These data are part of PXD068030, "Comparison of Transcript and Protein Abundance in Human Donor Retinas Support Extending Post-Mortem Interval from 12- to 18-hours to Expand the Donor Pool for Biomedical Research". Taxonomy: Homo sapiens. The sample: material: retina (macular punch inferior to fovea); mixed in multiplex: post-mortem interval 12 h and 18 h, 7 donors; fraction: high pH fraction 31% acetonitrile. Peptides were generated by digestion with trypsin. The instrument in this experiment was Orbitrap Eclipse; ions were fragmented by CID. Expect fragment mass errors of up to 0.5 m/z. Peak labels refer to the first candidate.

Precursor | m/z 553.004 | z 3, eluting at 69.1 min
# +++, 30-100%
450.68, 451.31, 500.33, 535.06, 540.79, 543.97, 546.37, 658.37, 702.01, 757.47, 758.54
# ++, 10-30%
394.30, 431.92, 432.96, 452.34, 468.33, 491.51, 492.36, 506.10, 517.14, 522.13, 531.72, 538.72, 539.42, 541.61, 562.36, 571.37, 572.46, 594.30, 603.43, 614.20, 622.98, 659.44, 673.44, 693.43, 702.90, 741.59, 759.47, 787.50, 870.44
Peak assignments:
y_5: 571.37
y_6 +S: 658.37
y_7 +V: 757.47
b_3 +[TMTpro]-GSL: 562.36
b_5 +PQ: 787.50
b_6++ +L: 450.68
b_8++ +VS: 543.97
b_8-H2O++: 535.06
Leading candidate: [TMTpro]-GSLPQLVSPIVSR
Confidence: 99%
Monoisotopic mass: 1655.9895 Da
Backbone bonds with an ion: 5 of 12
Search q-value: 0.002
Protein: Multiple PDZ domain protein (MPDZ, O75970)
Neutral mass: 1655.990 Da